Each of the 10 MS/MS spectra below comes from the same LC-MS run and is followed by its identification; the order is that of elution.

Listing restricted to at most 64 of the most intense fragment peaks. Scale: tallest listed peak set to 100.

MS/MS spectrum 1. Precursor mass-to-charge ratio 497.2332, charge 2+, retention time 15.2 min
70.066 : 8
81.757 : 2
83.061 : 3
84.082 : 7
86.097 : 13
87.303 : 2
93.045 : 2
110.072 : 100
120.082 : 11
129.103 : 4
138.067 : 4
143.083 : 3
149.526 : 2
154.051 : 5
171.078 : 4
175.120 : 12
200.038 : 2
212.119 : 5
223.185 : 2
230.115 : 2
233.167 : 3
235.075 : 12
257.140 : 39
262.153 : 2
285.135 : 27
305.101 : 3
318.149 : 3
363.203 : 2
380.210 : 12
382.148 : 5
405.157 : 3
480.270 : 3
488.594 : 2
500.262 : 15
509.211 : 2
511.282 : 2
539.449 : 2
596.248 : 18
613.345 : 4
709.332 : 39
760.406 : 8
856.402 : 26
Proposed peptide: HFLSSC(cam)SR [very strong]
PTMs: carbamidomethylation on C6 | Matched intensity: 72% | Bonds covered: 6 of 7 | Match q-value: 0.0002
Fragment matches: Imm-L/I at 86.097 | Imm-H at 110.072 | Imm-F at 120.082 | y1+ at 175.120 | a2+ at 257.140 | y2+ at 262.153 | b2+ at 285.135 | b3-H2O+ at 380.210 | y3-NH3+ at 405.157 | y4+ at 509.211 | y5+ at 596.248 | y6+ at 709.332 | y7+ at 856.402

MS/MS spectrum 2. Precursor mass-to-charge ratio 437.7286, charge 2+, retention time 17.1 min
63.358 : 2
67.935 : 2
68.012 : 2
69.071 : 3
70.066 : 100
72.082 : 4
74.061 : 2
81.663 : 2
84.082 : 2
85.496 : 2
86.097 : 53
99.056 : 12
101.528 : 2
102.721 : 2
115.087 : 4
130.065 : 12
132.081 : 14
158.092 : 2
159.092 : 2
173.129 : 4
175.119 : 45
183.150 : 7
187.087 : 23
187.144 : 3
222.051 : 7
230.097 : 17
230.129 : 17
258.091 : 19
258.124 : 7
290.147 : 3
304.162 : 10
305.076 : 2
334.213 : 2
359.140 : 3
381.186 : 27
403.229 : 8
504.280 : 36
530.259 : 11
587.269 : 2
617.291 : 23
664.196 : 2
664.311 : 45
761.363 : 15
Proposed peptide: IPC(cam)TIDR [very strong]
PTMs: carbamidomethylation on C3 | Matched intensity: 68% | Bonds covered: 6 of 6 | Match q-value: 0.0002
Fragment matches: Imm-P at 70.066 | Imm-T at 74.061 | Imm-L/I at 86.097 | y1-NH3+ at 158.092 | y1+ at 175.119 | a2+ at 183.150 | int. PC(cam)-CO at 230.097 | int. PC(cam) at 258.091 | y2+ at 290.147 | int. PC(cam)T at 359.140 | y6++ at 381.186 | y3+ at 403.229 | y4+ at 504.280 | y5+ at 664.311 | y6+ at 761.363

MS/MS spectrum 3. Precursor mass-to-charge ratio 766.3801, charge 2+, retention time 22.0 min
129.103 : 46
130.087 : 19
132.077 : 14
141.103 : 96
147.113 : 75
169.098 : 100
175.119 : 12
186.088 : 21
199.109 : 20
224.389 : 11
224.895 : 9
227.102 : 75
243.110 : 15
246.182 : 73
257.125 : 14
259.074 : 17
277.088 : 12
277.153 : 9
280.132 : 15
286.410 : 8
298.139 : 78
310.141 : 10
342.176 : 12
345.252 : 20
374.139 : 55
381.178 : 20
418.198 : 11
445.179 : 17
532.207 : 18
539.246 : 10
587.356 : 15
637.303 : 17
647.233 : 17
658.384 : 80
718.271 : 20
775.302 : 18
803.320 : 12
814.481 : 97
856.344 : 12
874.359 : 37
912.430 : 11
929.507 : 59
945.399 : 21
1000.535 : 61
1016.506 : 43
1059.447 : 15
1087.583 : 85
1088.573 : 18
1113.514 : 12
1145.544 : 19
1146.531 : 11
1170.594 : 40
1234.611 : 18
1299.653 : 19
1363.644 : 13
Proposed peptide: APEM(ox)SADGVANQVVK [very strong]
PTMs: oxidation on M4 | Matched intensity: 83% | Bonds covered: 13 of 14 | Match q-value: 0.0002
Fragment matches: y1-H2O+ at 129.103 | y1-NH3+ at 130.087 | a2+ at 141.103 | y1+ at 147.113 | b2+ at 169.098 | int. AN at 186.088 | int. PE-CO at 199.109 | int. PE at 227.102 | int. NQ at 243.110 | y2+ at 246.182 | int. EM(ox)-H2O at 259.074 | int. EM(ox) at 277.088 | b3-H2O+ at 280.132 | b3+ at 298.139 | int. NQV at 342.176 | y3+ at 345.252 | int. PEM(ox) at 374.139 | b4-CH4SO+ at 381.178 | b4+ at 445.179 | b5+ at 532.207 | b6-CH4SO+ at 539.246 | y5+ at 587.356 | int. PEM(ox)SAD at 647.233 | y6+ at 658.384 | b7+ at 718.271 | b8+ at 775.302 | y8+ at 814.481 | b9-H2O+ at 856.344 | b9+ at 874.359 | y9+ at 929.507 | b10+ at 945.399 | y10+ at 1000.535 | b11+ at 1059.447 | y11+ at 1087.583 | y12+ at 1234.611 | y13-CH4SO+ at 1299.653 | y13+ at 1363.644

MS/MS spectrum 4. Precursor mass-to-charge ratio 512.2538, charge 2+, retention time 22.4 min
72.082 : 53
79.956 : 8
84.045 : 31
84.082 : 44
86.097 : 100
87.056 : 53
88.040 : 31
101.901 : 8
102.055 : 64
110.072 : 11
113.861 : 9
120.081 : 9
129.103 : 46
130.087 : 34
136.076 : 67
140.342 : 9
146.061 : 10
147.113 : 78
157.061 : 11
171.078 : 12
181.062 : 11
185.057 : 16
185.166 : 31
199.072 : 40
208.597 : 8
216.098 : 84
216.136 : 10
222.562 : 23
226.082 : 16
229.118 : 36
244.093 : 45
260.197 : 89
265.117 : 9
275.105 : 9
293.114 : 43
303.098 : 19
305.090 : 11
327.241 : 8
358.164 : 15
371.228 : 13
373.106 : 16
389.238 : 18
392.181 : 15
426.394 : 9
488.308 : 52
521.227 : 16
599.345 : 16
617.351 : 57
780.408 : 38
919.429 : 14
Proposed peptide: NEYEVEIK [very strong]
PTMs: none | Matched intensity: 77% | Bonds covered: 6 of 7 | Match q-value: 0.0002
Fragment matches: Imm-V at 72.082 | Imm-E-H2O at 84.045 | Imm-K-NH3 at 84.082 | Imm-L/I at 86.097 | a1+ at 87.056 | Imm-E at 102.055 | y1-H2O+ at 129.103 | y1-NH3+ at 130.087 | Imm-Y at 136.076 | y1+ at 147.113 | a2+ at 216.098 | b2-H2O+ at 226.082 | int. EV at 229.118 | b2+ at 244.093 | y2+ at 260.197 | int. EY-CO at 265.117 | int. EY-H2O at 275.105 | int. EY at 293.114 | int. EVE at 358.164 | y3-H2O+ at 371.228 | y3+ at 389.238 | int. YEV at 392.181 | y4+ at 488.308 | int. EYEV at 521.227 | y5-H2O+ at 599.345 | y5+ at 617.351 | y6+ at 780.408

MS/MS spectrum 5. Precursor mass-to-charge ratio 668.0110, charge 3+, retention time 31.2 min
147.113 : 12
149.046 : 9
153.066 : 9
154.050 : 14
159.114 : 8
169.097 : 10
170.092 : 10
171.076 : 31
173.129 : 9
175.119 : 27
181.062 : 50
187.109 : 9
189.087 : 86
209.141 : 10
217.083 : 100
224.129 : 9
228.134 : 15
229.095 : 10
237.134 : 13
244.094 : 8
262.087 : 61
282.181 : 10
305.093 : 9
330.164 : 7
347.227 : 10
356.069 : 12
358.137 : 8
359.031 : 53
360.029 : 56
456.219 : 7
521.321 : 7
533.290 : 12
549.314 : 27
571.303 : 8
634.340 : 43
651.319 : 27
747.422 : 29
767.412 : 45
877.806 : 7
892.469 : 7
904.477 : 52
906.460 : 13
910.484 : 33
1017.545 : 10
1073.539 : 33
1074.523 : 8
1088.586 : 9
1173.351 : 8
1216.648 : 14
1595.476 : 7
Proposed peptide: SELNNEVGAAIHVPPNANR [very strong]
PTMs: none | Matched intensity: 37% | Bonds covered: 9 of 18 | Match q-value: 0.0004
Fragment matches: y1+ at 175.119 | a2+ at 189.087 | b2+ at 217.083 | int. VGA at 228.134 | b3+ at 330.164 | y5+ at 571.303 | y6-NH3+ at 651.319 | y7+ at 767.412 | y8+ at 904.477 | y9+ at 1017.545 | y10+ at 1088.586 | y12+ at 1216.648

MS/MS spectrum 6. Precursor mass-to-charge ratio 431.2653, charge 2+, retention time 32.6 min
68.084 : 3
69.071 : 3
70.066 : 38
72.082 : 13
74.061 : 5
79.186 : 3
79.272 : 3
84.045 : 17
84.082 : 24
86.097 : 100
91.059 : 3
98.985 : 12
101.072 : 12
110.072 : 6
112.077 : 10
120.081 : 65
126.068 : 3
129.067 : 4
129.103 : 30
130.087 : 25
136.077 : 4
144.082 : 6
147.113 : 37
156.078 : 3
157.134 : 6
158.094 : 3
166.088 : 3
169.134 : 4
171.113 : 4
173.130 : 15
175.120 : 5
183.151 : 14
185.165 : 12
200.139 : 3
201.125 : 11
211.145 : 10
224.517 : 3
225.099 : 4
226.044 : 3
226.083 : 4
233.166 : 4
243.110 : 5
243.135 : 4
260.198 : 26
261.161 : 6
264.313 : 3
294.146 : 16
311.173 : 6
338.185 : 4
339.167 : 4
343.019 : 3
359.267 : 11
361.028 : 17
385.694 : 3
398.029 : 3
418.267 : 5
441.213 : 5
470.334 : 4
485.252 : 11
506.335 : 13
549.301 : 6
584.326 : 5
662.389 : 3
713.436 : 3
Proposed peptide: QNIFVIK [very strong]
PTMs: none | Matched intensity: 60% | Bonds covered: 5 of 6 | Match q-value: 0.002
Fragment matches: Imm-V at 72.082 | Imm-Q-NH3 at 84.045 | Imm-K-NH3 at 84.082 | Imm-L/I at 86.097 | a1+ at 101.072 | Imm-F at 120.081 | y1-H2O+ at 129.103 | y1-NH3+ at 130.087 | y1+ at 147.113 | b2-H2O+ at 225.099 | b2-NH3+ at 226.083 | int. IF-CO at 233.166 | b2+ at 243.110 | y2+ at 260.198 | int. IF at 261.161 | b3-H2O+ at 338.185 | b3-NH3+ at 339.167 | y3+ at 359.267 | b4-H2O+ at 485.252 | y4+ at 506.335 | b5-H2O+ at 584.326

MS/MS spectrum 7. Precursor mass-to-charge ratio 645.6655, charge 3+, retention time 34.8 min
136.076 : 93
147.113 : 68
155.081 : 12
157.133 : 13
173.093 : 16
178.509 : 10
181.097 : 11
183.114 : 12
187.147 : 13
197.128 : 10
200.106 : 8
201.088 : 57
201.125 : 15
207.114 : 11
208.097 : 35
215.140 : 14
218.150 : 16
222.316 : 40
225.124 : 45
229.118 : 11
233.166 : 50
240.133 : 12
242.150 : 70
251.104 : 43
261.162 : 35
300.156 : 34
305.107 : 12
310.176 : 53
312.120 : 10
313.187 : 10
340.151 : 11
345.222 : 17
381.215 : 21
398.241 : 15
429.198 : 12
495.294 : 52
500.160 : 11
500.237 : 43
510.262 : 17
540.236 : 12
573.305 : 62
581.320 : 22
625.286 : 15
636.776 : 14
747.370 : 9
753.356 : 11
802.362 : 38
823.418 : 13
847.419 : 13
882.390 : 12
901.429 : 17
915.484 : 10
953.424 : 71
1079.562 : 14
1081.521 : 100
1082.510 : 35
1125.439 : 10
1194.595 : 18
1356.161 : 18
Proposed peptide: LQAELDAIKAEQDEAYK [very strong]
PTMs: none | Matched intensity: 50% | Bonds covered: 13 of 16 | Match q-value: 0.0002
Fragment matches: Imm-Y at 136.076 | y1+ at 147.113 | int. AE-CO at 173.093 | int. QA at 200.106 | int. AE at 201.088 | int. LD-CO at 201.125 | b2-NH3+ at 225.124 | int. LD at 229.118 | b2+ at 242.150 | int. LDA at 300.156 | y2+ at 310.176 | b3+ at 313.187 | y3+ at 381.215 | int. AELD at 429.198 | y4+ at 510.262 | y5+ at 625.286 | y13++ at 747.370 | y6+ at 753.356 | y15++ at 847.419 | y7+ at 882.390 | y8+ at 953.424 | y9+ at 1081.521 | y10+ at 1194.595

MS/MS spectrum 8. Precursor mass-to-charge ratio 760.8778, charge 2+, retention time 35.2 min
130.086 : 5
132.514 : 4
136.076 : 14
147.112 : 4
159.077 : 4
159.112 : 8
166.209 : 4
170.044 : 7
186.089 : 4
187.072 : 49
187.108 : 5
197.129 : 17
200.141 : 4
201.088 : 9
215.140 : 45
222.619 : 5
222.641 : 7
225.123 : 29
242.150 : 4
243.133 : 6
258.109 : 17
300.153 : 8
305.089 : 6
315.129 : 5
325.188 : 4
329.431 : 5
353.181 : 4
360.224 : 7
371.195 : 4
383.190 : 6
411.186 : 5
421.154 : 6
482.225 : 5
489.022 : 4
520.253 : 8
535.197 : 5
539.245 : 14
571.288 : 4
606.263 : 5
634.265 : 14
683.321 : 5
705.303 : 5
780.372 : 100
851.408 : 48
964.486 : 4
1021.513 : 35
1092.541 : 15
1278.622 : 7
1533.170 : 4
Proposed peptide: ELGEAGLAPYC(cam)NVK [very strong]
PTMs: carbamidomethylation on C11 | Matched intensity: 80% | Bonds covered: 11 of 13 | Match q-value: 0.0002
Fragment matches: y1-NH3+ at 130.086 | Imm-Y at 136.076 | y1+ at 147.112 | int. GE-CO at 159.077 | int. GE at 187.072 | int. EA at 201.088 | a2+ at 215.140 | b2-H2O+ at 225.123 | int. AGL at 242.150 | b2+ at 243.133 | int. GEA at 258.109 | b3+ at 300.153 | int. GEAG at 315.129 | y3+ at 360.224 | b4-H2O+ at 411.186 | int. PYC(cam) at 421.154 | b5-H2O+ at 482.225 | y4+ at 520.253 | int. PYC(cam)N at 535.197 | b6-H2O+ at 539.245 | int. PYC(cam)NV at 634.265 | y5+ at 683.321 | y6+ at 780.372 | y7+ at 851.408 | y8+ at 964.486 | y9+ at 1021.513 | y10+ at 1092.541 | y12+ at 1278.622

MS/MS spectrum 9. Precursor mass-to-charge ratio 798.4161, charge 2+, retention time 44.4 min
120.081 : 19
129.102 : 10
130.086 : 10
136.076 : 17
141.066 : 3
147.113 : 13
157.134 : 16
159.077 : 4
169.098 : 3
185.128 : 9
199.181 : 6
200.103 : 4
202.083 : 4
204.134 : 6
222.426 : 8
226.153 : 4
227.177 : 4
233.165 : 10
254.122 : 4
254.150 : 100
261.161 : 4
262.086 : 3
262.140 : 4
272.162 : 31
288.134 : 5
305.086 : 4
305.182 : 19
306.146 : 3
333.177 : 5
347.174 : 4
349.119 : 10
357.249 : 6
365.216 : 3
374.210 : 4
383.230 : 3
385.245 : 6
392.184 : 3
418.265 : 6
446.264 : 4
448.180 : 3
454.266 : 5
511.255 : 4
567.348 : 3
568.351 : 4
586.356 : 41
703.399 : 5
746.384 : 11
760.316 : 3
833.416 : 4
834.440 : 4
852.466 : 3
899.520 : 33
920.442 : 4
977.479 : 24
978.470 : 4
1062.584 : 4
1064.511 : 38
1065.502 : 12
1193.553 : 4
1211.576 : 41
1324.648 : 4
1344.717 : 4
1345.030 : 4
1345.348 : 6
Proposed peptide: GTLIFSGSSC(cam)PALTGK [very strong]
PTMs: carbamidomethylation on C10 | Matched intensity: 71% | Bonds covered: 13 of 15 | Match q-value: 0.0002
Fragment matches: Imm-F at 120.081 | y1-H2O+ at 129.102 | y1-NH3+ at 130.086 | b2-H2O+ at 141.066 | y1+ at 147.113 | int. AL-CO at 157.134 | b2+ at 159.077 | int. PA at 169.098 | int. AL at 185.128 | int. LI-CO at 199.181 | y2+ at 204.134 | int. LI at 227.177 | int. IF-CO at 233.165 | b3-H2O+ at 254.150 | int. IF at 261.161 | b3+ at 272.162 | y3+ at 305.182 | a4+ at 357.249 | int. PALT at 383.230 | b4+ at 385.245 | y4+ at 418.265 | y6-H2O+ at 568.351 | y6+ at 586.356 | y7+ at 746.384 | y8+ at 833.416 | y9+ at 920.442 | y10+ at 977.479 | y11+ at 1064.511 | y12-H2O+ at 1193.553 | y12+ at 1211.576 | y13+ at 1324.648

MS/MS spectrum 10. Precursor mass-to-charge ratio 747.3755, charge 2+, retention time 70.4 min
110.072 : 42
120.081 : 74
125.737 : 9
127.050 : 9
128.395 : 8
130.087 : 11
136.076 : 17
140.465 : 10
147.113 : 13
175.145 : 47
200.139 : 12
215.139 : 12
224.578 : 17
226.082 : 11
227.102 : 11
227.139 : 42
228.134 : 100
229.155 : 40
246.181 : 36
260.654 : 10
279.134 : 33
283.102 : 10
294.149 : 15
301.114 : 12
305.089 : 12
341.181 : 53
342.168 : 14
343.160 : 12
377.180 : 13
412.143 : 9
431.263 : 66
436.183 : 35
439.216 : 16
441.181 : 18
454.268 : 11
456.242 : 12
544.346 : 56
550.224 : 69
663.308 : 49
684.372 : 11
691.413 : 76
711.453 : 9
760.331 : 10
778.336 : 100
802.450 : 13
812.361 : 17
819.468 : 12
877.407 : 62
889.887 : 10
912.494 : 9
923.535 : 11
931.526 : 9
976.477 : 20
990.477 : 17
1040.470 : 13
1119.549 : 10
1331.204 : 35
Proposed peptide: (ac)-ALNLDLSNAVM(ox)M(ox)K [strong]
PTMs: acetylation on the N-terminus, oxidation on M11 and oxidation on M12 | Matched intensity: 14% | Bonds covered: 7 of 12 | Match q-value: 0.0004
Fragment matches: y1-NH3+ at 130.087 | y1+ at 147.113 | b2+ at 227.139 | y2+ at 294.149 | b3+ at 341.181 | y3+ at 441.181 | b4+ at 454.268 | y7+ at 812.361 | y9-CH4SO+ at 976.477 | y9+ at 1040.470

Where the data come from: Species sampled: Sordaria macrospora. The study compares the proteomes of wild-type Sordaria macrospora sexual spores (ascospores) and vegetative mycelium to understand spore stress resistance. Three biological replicates per stage were analysed by label-free quantitative LC-MS after gel fractionation of each sample. Conditions of this sample: genotype: wild type; medium: SWG medium. Proteins were proteolysed with trypsin. Mass spectrometer Q Exactive HF, fragmentation HCD.